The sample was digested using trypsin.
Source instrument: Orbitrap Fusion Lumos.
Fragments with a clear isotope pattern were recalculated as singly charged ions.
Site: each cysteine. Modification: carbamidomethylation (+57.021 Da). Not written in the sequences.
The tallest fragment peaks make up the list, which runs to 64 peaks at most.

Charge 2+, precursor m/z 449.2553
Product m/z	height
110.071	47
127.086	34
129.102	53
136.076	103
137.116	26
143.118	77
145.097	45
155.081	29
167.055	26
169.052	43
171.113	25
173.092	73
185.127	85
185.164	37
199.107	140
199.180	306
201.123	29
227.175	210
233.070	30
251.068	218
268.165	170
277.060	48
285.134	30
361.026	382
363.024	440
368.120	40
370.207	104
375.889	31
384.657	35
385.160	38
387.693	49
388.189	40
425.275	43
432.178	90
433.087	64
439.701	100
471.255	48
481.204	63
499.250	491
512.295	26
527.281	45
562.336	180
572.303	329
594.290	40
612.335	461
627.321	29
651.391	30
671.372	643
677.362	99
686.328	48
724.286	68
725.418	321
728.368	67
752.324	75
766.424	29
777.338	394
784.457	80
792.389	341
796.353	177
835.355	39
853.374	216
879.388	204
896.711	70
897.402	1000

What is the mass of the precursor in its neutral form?
Mass (neutral) 896.496 Da, computed as (m/z − 1.00728) × 2.

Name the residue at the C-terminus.
R = arginine.

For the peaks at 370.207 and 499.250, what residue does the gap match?
The distance between the peaks is 129.043, which fits the residue mass of glutamate (E), 129.043.

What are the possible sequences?
ATLIEANR(+10) (99%)

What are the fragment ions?
145.097: a2; 155.081: b2-H2O; 173.092: b2; 185.127: y1; 268.165: b3-H2O; 370.207: y3; 499.250: y4; 612.335: y5; 725.418: y6

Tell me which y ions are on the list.
y1, y3, y4, y5 and y6.

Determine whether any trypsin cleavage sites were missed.
There are none.

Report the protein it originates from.
Formin-like protein 1 (FMNL1, O95466), residues 707 to 714.